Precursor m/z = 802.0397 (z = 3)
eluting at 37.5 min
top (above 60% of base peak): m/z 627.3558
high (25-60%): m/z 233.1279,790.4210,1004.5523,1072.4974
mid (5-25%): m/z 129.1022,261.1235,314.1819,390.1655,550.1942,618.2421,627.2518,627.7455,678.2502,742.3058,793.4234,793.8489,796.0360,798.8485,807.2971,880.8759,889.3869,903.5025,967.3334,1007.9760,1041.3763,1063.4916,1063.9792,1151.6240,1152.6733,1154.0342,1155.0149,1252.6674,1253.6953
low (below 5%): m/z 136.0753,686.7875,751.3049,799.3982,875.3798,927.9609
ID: PYEC(cam)QEC(cam)GKTFTLYPQLNR, probability 99%
Modifications: carbamidomethylation on C4 and carbamidomethylation on C7 | Formula: C105H158N28O33S2 | Mass error: -0.6 ppm | Explained intensity: 87% | Bonds covered: 13 of 18 | Order not shown by the fragments: G8-K9, P15-R19
Ion assignments: 627.3558: y5, 790.4210: y6, 233.1279: a2, 1072.4974: y17^2, 1004.5523: y8, 903.5025: y7, 1154.0342: y18^2, 1252.6674: y10, 261.1235: b2, 1151.6240: y9, 1007.9760: y16^2, 314.1819: y5^2, 390.1655: b3, 796.0360: p-H2O^3, 807.2971: b6, 1063.9792: y17-NH3^2, 742.3058: b12-H2O^2, 627.2518: b10^2, 798.8485: b13-H2O^2, 1063.4916: y17-H2O^2, 678.2502: b5, 967.3334: b7, 550.1942: b4, 618.2421: b10-H2O^2, 889.3869: b14^2, 880.8759: b14-NH3^2, 751.3049: b12^2, 136.0753: imm. Y, 927.9609: y15^2

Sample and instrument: The sample: run type: standard. Fragmented by HCD. Sample: chemically synthesised peptides.